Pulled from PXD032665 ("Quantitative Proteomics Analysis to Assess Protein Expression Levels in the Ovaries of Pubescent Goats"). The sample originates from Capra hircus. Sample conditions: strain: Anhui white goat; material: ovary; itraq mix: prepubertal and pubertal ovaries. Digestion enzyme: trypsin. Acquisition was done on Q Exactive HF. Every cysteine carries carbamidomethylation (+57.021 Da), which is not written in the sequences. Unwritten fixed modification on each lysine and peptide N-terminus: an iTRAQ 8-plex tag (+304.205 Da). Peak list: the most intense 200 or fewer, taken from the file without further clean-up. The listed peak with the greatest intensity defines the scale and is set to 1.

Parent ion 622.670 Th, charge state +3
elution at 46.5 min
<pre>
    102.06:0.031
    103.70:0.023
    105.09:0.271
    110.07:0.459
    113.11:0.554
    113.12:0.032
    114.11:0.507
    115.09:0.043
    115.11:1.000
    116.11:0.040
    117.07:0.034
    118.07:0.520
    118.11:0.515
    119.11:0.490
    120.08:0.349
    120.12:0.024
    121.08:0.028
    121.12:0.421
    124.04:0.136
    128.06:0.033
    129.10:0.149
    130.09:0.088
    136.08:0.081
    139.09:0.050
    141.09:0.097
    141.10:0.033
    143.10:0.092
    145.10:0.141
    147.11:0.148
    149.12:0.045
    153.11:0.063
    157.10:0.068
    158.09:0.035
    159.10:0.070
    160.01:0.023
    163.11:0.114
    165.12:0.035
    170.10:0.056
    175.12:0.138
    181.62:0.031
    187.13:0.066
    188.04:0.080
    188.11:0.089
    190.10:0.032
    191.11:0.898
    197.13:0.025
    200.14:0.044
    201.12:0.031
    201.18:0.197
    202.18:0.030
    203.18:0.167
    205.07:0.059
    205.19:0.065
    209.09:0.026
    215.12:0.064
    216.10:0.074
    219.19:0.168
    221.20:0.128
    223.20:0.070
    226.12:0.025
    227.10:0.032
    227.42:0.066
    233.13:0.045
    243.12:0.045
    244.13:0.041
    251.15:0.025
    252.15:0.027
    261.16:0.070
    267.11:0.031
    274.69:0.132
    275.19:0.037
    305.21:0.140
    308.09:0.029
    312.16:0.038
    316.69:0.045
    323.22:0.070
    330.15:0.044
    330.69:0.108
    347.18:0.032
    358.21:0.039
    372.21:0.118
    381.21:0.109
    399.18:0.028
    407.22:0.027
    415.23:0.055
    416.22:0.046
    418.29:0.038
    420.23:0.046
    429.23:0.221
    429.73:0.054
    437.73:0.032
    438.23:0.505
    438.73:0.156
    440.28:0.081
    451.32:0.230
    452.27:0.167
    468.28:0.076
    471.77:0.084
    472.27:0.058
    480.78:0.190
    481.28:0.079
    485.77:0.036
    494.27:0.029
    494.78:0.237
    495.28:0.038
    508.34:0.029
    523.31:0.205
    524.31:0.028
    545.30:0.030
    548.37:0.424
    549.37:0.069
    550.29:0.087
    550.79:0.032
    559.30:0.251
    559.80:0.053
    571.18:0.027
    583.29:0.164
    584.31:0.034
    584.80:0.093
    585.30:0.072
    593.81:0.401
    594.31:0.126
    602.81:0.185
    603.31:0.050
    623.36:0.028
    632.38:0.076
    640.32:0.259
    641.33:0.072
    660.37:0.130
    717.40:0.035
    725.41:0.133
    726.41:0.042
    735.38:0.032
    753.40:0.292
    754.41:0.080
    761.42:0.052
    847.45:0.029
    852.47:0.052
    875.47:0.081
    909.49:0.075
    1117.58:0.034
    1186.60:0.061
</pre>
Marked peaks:
  451.32 y1
  548.37 y2
  274.69 y2++
  468.28 b1
  583.29 b2
  640.32 b3
  753.40 b4
  852.47 b5
  909.49 b6
  440.28 a1
  725.41 a4
  136.08 Imm-Y
  305.21 whole tag
  113.11 reporter ion
  113.12 reporter ion
  114.11 reporter ion
  115.11 reporter ion
  116.11 reporter ion
  118.11 reporter ion
  119.11 reporter ion
  120.12 reporter ion
  121.12 reporter ion
  275.19 y2++ 13C
  549.37 y2 13C
  641.33 b3 13C
  726.41 a4 13C
  754.41 b4 13C
Proposed peptides: {"YDGLVGM[+15.9949]FDPK": 0.99}
Share of listed intensity explained: 35%; Bonds covered: 8 of 10; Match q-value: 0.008; Neutral mass: 1864.988 Da